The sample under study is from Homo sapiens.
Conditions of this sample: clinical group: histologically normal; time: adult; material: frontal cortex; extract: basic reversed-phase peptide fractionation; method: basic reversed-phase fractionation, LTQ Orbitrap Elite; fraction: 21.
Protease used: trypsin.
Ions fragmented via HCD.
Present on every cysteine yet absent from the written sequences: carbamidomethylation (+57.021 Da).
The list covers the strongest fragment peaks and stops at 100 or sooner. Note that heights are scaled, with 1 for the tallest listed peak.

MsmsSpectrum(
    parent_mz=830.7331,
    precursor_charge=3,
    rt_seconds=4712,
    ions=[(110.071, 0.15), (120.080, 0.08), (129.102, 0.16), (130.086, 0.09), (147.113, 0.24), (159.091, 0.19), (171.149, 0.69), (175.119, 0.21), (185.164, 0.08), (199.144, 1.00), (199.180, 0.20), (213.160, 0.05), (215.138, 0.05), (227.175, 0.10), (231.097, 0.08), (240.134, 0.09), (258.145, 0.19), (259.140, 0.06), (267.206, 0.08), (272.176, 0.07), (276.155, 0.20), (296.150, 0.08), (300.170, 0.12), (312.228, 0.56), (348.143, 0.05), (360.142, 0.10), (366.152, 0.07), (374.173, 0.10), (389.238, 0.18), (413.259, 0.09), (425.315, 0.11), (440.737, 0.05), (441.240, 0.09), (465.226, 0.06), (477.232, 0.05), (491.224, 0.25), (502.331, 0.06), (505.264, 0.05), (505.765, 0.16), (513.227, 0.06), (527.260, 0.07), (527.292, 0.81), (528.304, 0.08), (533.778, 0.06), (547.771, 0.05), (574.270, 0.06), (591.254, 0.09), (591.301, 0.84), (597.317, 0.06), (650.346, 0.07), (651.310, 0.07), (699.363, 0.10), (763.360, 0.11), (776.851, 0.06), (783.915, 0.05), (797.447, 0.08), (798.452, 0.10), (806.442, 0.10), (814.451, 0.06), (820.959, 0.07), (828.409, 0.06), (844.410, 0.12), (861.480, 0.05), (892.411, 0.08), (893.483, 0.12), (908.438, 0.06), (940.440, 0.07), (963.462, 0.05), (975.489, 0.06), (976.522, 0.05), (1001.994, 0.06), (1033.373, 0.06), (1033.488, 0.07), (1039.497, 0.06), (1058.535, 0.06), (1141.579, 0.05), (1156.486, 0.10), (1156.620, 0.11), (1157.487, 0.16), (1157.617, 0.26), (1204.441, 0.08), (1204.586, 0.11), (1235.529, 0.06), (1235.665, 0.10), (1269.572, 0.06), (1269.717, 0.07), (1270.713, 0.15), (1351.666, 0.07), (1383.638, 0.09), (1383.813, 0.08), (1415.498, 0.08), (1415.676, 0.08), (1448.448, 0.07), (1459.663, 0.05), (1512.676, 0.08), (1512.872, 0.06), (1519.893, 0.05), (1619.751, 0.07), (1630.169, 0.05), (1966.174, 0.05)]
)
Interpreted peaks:
175.119,y1 +R
296.150,y5 2+
199.144,b2 +VV
312.228,b3 +L
425.315,b4 +L
259.140,y2-NH3
527.292,y5-CH4SO
574.270,y5-NH3
171.149,a2
366.152,internal NNH
413.259,internal LLW
110.071,immonium H
120.080,immonium F
159.091,immonium W
Likeliest peptide: VVLLWVNNHFNDFEGDPAM[Oxidation]TR
Match confidence: 90%
Lower-ranked matches: nothing close
Mods: oxidation on M19
Molecular formula: C112H164N30O33S
Mass error: -0.9 ppm
Intensity explained: 33%
Bonds covered: 5 of 20